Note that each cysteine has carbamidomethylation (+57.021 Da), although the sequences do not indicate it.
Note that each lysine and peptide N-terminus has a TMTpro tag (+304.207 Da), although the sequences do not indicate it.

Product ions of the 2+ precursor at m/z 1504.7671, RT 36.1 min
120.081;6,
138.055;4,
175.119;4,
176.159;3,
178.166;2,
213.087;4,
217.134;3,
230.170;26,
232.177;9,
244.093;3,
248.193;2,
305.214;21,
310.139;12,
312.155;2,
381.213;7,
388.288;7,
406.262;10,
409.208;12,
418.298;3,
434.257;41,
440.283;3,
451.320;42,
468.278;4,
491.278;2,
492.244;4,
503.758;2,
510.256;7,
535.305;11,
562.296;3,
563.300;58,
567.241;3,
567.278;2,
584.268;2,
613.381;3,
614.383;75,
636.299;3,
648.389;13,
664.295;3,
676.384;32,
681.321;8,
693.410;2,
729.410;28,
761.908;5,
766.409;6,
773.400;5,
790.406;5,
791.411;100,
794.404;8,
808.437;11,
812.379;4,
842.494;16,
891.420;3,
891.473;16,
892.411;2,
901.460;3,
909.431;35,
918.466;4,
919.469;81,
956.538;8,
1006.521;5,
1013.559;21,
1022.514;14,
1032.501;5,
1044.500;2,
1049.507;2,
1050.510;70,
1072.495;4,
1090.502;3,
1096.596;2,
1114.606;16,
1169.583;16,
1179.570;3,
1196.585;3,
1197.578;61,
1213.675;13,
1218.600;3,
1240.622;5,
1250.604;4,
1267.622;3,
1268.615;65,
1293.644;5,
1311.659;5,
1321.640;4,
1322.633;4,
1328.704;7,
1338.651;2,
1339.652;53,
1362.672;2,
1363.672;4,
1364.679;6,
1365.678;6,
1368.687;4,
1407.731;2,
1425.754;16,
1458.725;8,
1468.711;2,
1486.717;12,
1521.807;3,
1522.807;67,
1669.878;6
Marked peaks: 451.320: y(1) | 614.383: y(2) | 729.410: y(3) | 842.494: y(4) | 956.538: y(5) | 1013.559: y(6) | 1114.606: y(7) | 1213.675: y(8) | 1328.704: y(9) | 1425.754: y(10) | 1522.807: y(11) | 761.908: y(11)^2 | 1669.878: y(12) | 434.257: b(1) | 563.300: b(2) | 676.384: b(3) | 791.411: b(4) | 919.469: b(5) | 1050.510: b(6) | 1197.578: b(7) | 1268.615: b(8) | 1339.652: b(9) | 1486.717: b(10) | 1096.596: y(7)-H2O | 773.400: b(4)-H2O | 901.460: b(5)-H2O | 1032.501: b(6)-H2O | 1179.570: b(7)-H2O | 1250.604: b(8)-H2O | 1321.640: b(9)-H2O | 1322.633: b(9)-NH3 | 1468.711: b(10)-H2O | 406.262: a(1) | 535.305: a(2) | 648.389: a(3) | 891.473: a(5) | 1022.514: a(6) | 1169.583: a(7) | 1240.622: a(8) | 1311.659: a(9) | 1458.725: a(10) | 213.087: int(PD) | 244.093: int(DQ) | 310.139: int(PPD) | 312.155: int(PDV) | 409.208: int(PPDV) | 510.256: int(PPDVT) | 567.278: int(PPDVTG) | 584.268: int(PDVTGN) | 120.081: imm F | 305.214: intact tag
Candidate: EEIDQMFAAFPPDVTGNLDYK
Conf.: 99%
Not ruled out: -
Modifications: only the fixed ones
Formula: C124[13C]14H208N26[15N]4O42S
Theoretical neutral mass: 3007.5134 Da
Intensity explained: 82%
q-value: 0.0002
Protein match: Myosin regulatory light chain 2, ventricular/cardiac muscle isoform (Myl2, P51667)
Protein positions: 133-153
Taxon: Mus musculus
Observed mass: 3007.520 Da

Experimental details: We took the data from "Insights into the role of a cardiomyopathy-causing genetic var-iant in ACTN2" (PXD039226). organism=Mus musculus. Sample conditions: strain: C57BL/6J; material: embryonic heart ventricle; time: embryonic day 15.5; multiplexed genotypes: wild type and homozygous Actn2 p.Met228Thr (6 each). The peptides result from digestion with trypsin. Tandem mass spectra were obtained on Q Exactive HF.